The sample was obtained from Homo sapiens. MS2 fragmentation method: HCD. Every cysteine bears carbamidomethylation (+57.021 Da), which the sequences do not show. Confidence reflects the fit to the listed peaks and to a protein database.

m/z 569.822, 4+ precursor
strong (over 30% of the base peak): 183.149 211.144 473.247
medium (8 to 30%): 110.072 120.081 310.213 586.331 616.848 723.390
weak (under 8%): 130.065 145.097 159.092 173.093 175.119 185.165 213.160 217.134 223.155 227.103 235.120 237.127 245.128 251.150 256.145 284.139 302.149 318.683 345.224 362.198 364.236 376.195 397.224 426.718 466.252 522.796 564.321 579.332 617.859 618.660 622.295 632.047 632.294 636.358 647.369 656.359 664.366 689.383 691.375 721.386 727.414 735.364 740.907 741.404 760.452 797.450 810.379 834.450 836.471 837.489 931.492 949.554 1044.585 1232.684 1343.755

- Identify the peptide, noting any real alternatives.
  PLVIAGEHNIPWLLHLPGSGR
Reliability: confident

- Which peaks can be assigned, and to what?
  175.119,y1
376.195,y4
473.247,y5
237.127,y5++
586.331,y6
723.390,y7
362.198,y7++
836.471,y8
949.554,y9
1232.684,y11
616.848,y11++
618.660,y17+++
656.359,y18+++
689.383,y19+++
211.144,b2
310.213,b3
931.492,b9
466.252,b9++
1044.585,b10
522.796,b10++
664.366,b12++
564.321,b15+++
302.149,y3-NH3
183.149,a2
185.165,internal LV-CO
213.160,internal LV
223.155,internal LH-CO
251.150,internal LH
256.145,internal PW-CO
284.139,internal PW
364.236,internal LLH
397.224,internal IPW
647.369,internal PWLLH
760.452,internal PWLLHL
110.072,Imm-H
159.092,Imm-W

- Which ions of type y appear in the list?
  y1, y4, y5, y6, y7, y8, y9, y11, y17, y18 and y19.

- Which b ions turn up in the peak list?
  b2, b3, b9, b10, b12 and b15.

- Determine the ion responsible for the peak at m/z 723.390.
  m/z 723.390 represents y7, namely the last 7 residues (HLPGSGR), charge 1+.